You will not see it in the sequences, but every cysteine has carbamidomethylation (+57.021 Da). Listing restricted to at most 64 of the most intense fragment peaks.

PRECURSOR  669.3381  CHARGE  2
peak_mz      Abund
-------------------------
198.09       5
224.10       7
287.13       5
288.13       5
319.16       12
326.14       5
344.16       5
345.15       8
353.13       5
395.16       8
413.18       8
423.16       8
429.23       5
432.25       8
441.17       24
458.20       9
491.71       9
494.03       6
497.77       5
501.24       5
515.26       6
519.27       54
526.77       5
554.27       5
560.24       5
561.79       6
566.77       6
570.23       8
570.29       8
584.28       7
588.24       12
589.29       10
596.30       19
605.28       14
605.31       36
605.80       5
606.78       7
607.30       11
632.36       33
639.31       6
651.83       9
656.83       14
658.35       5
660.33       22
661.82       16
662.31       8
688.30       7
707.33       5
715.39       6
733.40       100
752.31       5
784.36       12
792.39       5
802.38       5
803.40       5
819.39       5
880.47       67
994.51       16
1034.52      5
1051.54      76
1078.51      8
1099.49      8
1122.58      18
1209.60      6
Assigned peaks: 198.09: b3-H2O, 287.13: b4, 319.16: y3, 326.14: b5-H2O, 344.16: b5, 429.23: internal LSLD, 432.25: y4, 441.17: b6-NH3, 458.20: b6, 497.77: y9(2+), 519.27: y5, 561.79: y11(2+), 588.24: b7-NH3, 596.30: y12-H2O(2+), 605.31: y12(2+), 632.36: y6, 660.33: precursor-H2O(2+), 688.30: b8-H2O, 715.39: y7-H2O, 733.40: y7, 819.39: b9, 880.47: y8, 994.51: y9, 1034.52: y10-NH3, 1051.54: y10, 1122.58: y11, 1209.60: y12
Ranking:
#1 GASAGNFTLSLDGK 0.99
Error: -0.5 ppm
Share of listed intensity explained: 67%
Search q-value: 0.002
Taxon: Mycobacterium phage
Observed mass: 1336.662 Da
Specificity: one end was not made by the enzyme
Stretches of unproven order: G1-A2, D12-K14

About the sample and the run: Sample: Mycobacterium phage Bxb1. Sample conditions: material: purified phage particles; extract: SDS lysate, S-trap tryptic digest. Enzyme: trypsin. Instrument = timsTOF Pro 2.